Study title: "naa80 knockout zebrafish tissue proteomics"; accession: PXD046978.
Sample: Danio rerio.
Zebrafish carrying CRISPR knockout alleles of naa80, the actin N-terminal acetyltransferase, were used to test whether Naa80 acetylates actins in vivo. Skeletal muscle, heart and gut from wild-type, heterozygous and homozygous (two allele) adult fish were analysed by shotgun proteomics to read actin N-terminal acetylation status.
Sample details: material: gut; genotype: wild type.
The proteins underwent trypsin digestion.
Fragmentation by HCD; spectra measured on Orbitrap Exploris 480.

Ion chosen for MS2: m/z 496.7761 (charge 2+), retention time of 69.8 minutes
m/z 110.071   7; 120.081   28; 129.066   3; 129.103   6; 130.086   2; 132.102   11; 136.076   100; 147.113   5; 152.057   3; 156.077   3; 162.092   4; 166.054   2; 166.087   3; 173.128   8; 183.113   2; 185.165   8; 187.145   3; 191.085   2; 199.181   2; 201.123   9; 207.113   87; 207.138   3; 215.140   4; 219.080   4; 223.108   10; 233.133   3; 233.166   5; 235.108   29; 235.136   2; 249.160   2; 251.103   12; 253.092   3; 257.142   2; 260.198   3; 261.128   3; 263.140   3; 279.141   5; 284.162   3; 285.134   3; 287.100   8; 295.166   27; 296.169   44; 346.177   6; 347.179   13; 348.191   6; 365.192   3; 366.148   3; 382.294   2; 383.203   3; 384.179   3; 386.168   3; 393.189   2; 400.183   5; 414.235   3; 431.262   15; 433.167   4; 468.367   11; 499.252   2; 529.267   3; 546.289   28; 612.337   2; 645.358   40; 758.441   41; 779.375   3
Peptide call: SFLVDGNLK
ID confidence: almost certain
Calculated monoisotopic mass: 991.5338 Da; Protein match: Amine oxidase (aoc2, A0A8M1N4I9); Location: 486-494; Organism: Danio rerio; Neutral mass: 991.538 Da; Termini: one end was not made by the enzyme; Stretches of unproven order: S1-F2, G6-N7
Ion assignments:
120.081 F immonium
129.103 y1-H2O
130.086 y1-NH3
147.113 y1
207.113 a2
235.108 b2
260.198 y2
287.100 internal-DGN
348.191 b3
386.168 internal-VDGN
400.183 internal-DGNL
414.235 y4-NH3
431.262 y4
529.267 y5-NH3
546.289 y5
645.358 y6
758.441 y7